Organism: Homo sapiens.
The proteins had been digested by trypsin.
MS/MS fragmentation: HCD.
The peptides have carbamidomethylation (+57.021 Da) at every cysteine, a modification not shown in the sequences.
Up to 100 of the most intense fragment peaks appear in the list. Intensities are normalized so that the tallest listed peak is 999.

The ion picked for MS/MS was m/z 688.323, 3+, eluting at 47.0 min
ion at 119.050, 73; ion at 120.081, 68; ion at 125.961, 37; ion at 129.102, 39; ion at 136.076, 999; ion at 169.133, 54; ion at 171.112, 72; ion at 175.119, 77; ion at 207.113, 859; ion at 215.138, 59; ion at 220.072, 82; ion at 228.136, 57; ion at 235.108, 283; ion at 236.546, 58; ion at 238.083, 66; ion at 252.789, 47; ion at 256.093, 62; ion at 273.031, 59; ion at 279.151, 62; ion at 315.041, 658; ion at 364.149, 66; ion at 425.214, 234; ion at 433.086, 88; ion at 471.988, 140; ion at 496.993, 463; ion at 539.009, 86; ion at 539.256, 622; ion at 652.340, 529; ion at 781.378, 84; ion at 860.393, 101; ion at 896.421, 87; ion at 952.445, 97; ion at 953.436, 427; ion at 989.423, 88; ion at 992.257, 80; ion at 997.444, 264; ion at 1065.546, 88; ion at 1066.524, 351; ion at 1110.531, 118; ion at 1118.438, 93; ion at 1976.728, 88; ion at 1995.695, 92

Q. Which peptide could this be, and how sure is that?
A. YAEYSHFVLGN(deam)ELNSYR [confident, 99%]

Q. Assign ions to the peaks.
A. imm Y at 136.076, a2 at 207.113, y4 at 539.256, y5 at 652.340, y8 at 953.436, y9 at 1066.524, b2 at 235.108, b8 at 997.444, y3 at 425.214, b9 at 1110.531, y7 at 896.421, y6 at 781.378, y1 at 175.119, int. LG at 171.112, imm F at 120.081, b3 at 364.149, int. LN at 228.136

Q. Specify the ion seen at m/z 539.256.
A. At m/z 539.256 the ion is y4, which denotes the last 4 residues (NSYR), charge 1+.

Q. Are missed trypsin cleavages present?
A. The peptide contains none.